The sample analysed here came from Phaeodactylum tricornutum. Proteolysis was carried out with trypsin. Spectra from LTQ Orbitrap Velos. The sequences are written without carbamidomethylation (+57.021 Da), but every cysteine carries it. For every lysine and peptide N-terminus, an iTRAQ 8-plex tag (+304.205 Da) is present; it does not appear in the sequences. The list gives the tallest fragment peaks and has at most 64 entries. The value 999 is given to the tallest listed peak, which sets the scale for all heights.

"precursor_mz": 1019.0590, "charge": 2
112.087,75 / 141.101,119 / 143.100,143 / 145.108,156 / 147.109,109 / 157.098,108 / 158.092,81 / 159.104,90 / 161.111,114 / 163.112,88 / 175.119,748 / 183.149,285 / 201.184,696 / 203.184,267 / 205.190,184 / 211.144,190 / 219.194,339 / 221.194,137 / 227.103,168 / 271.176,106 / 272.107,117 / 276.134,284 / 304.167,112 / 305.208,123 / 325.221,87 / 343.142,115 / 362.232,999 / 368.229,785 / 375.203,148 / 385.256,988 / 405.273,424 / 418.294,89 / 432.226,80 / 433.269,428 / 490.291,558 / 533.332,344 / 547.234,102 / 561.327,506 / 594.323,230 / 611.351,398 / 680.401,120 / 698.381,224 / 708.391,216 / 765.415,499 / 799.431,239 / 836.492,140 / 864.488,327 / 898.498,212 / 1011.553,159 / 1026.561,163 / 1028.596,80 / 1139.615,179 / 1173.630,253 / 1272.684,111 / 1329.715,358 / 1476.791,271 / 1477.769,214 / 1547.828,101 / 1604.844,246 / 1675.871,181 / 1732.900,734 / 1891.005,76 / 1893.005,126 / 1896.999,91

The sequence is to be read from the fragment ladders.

Taking the precursor at m/z 1019.0590 with its charge of 2+, we get a neutral mass of 2036.103 Da.

Stepping through the y ions from the C-terminus, beginning from water plus a proton (19.018):
y1 175.119: +156.101 = R
y3 385.256: +210.137 = a gap consistent with L/I + P
y5 611.351: +226.095 = a gap consistent with E + P
y6 698.381: +87.030 = S
y7 799.431: +101.050 = T
y8 898.498: +99.067 = V
y9 1026.561: +128.063 = Q
y10 1173.630: +147.069 = F
y11 1272.684: +99.054 = V
y12 1329.715: +57.031 = G
y13 1476.791: +147.076 = F
y14 1547.828: +71.037 = A
y15 1604.844: +57.016 = G
y16 1675.871: +71.027 = A
Last y ion to whole peptide (MH+): 361.24 = G with the terminal +304.21

Here is the b series, read from the N-terminus and starting from a proton (1.007):
b1 362.232: +361.225 = G with the terminal +304.21
b2 433.269: +71.037 = A
b3 490.291: +57.022 = G
b4 561.327: +71.036 = A
b5 708.391: +147.064 = F
b6 765.415: +57.024 = G
b7 864.488: +99.073 = V
b8 1011.553: +147.065 = F
b9 1139.615: +128.062 = Q

The steps fix GAGAFGVFQVTS{226.095}{210.137}R, where a mass stands for residues that they leave open.

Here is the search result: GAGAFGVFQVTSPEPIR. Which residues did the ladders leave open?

The gap of 226.095 is PE, calculated 226.095.
The gap of 210.137 is PI, calculated 210.137.
Its calculated mass is 2036.100 Da, and the precursor gives 2036.103.

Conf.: 0.99
Marked peaks: y1 +R at 175.119, y3 +PI at 385.256, y5 +PE at 611.351, y6 +S at 698.381, y7 +T at 799.431, y8 +V at 898.498, y9 +Q at 1026.561, y10 +F at 1173.630, y11 +V at 1272.684, y12 +G at 1329.715, y13 +F at 1476.791, y14 +A at 1547.828, y15 +G at 1604.844, y16 +A at 1675.871, b1 +G at 362.232, b2 +A at 433.269, b3 +G at 490.291, b4 +A at 561.327, b5 +F at 708.391, b6 +G at 765.415, b7 +V at 864.488, b8 +F at 1011.553, b9 +Q at 1139.615, y1-NH3 at 158.092, y2-NH3 at 271.176, y3-NH3 at 368.229, y5-NH3 at 594.323, b15-NH3 at 1732.900, a2 at 405.273, a4 at 533.332, a5 at 680.401, a7 at 836.492, internal GV at 157.098, internal PI-CO at 183.149, internal PI at 211.144, internal PE at 227.103, internal FQ at 276.134, internal FGV at 304.167, internal VFQ at 375.203, internal GVFQ at 432.226, imm(R-NH3) at 112.087